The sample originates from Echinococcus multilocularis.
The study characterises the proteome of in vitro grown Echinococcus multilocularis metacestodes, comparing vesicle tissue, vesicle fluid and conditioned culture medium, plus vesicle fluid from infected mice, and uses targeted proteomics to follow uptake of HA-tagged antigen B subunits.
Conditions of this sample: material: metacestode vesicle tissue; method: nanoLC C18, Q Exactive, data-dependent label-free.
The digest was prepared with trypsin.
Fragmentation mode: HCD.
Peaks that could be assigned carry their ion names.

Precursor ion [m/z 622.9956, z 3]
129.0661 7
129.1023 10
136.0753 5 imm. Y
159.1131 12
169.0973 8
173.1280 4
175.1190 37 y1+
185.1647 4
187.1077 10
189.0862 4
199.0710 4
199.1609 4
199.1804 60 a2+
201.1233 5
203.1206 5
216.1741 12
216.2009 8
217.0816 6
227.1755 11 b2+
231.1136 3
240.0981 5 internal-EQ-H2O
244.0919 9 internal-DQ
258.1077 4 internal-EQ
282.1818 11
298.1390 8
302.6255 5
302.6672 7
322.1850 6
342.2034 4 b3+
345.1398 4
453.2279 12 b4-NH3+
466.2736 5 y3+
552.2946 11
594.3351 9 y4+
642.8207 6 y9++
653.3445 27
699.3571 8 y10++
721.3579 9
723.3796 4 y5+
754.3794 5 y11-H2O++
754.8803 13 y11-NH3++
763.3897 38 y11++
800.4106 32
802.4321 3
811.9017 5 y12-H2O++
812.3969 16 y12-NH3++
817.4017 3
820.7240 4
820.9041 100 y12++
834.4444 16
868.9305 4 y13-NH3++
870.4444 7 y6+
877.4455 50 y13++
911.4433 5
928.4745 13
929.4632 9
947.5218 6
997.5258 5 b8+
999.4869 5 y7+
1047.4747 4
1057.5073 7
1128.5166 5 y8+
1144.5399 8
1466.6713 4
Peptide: LLDQIREEFEQYKR [99%]
PTMs: none
Chemical formula: C83H131N23O26
Calculated monoisotopic mass: 1865.9636 Da
Error: +0.8 ppm
Intensity explained: 58%
Bonds covered: 12 of 13
Source protein: Nonmuscle myosin II heavy chain (EmuJ_000250300, A0A087W258)
Organism: Echinococcus multilocularis
Observed mass: 1865.965 Da
Stretches of unproven order: Y12-K13
Probable second peptide in the scan: VSEQFTVMFR/2 at m/z 622.31, with b2+ 187.1077, y2+ 322.1850, y4+ 552.2946, y5+ 653.3445, y6+ 800.4106, y7+ 928.4745, y8+ 1057.5073, y9+ 1144.5399